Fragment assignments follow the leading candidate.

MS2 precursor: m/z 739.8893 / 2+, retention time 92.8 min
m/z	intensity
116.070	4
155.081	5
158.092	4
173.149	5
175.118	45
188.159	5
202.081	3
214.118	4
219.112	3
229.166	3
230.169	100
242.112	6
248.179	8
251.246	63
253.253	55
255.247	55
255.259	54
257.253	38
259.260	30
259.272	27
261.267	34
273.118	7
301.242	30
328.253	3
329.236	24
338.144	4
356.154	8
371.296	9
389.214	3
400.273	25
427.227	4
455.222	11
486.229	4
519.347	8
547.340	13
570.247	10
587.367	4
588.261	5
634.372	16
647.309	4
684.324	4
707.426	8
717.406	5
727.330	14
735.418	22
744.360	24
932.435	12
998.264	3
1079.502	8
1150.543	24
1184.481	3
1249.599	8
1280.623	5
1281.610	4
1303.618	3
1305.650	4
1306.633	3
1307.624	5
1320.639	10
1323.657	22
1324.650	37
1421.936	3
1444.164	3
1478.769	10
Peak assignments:
175.118  y1
389.214  y3
647.309  y6
744.360  y7
932.435  y9
1079.502  y10
1150.543  y11
329.236  b1
400.273  b2
547.340  b3
634.372  b4
735.418  b5
158.092  y1-NH3
273.118  y2-NH3
486.229  y4-NH3
727.330  y7-NH3
717.406  b5-H2O
301.242  a1
519.347  a3
707.426  a5
1478.769  prec
242.112  internal-PGS
356.154  internal-PGSN
455.222  internal-PGSNV
570.247  internal-PGSNVD
230.169  cleaved tag
Call: (tmt)-VAFSTPGSNVDR
Confidence: secure, 99%
Modifications: a TMT 6/10/11-plex tag on the N-terminus
Formula: C61[13C]4H104N17[15N]O21
Calculated monoisotopic mass: 1477.7728 Da
Mass error: -5.9 ppm
Intensity explained: 45%
Cleavages seen: 8 of 11
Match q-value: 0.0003
Source protein: Vitellogenin domain-containing protein (MGAL_10B034052, A0A8B6EE10)
Organism: Mytilus galloprovincialis
Measured neutral mass: 1477.764 Da

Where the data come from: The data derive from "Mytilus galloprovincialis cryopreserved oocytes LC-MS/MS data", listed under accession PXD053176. This one is from Mytilus galloprovincialis. Sample conditions: material: oocytes; multiplexed conditions: seawater control, DMSO 1.5 M, ethylene glycol 1.5 M, each cryoprotectant with flash freezing or monitored slow freezing; fraction: 7. The protease used was trypsin. The data come from LTQ Orbitrap Elite.